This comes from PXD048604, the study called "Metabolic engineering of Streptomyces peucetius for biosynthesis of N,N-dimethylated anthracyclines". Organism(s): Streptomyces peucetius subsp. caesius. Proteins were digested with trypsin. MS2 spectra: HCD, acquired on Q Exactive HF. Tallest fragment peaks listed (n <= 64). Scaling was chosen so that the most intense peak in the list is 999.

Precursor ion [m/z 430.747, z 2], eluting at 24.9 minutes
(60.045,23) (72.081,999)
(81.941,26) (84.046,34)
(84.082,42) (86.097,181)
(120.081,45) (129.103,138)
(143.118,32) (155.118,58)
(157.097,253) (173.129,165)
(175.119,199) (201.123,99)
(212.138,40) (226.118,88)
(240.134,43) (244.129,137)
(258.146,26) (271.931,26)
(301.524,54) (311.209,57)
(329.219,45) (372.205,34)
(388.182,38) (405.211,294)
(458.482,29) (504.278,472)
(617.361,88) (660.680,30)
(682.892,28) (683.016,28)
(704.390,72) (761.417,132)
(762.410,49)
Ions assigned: 175.119 y(1)+; 405.211 y(3)+; 504.278 y(4)+; 617.361 y(5)+; 704.390 y(6)+; 761.417 y(7)+; 157.097 b(2)+; 244.129 b(3)+; 388.182 y(3)-NH3+; 372.205 y(7)-H2O++; 226.118 b(3)-H2O+; 129.103 a(2)+; 173.129 int. SL-CO; 201.123 int. SL; 240.134 int. GSL-H2O; 258.146 int. GSL; 60.045 S immonium; 72.081 V immonium; 84.046 E-H2O immonium; 86.097 L/I immonium
Peptide call: VGSLVTER (confidence 0.99)
Modified residues: none | Calculated mass: 859.4763 Da | Backbone bonds with an ion: 6 of 7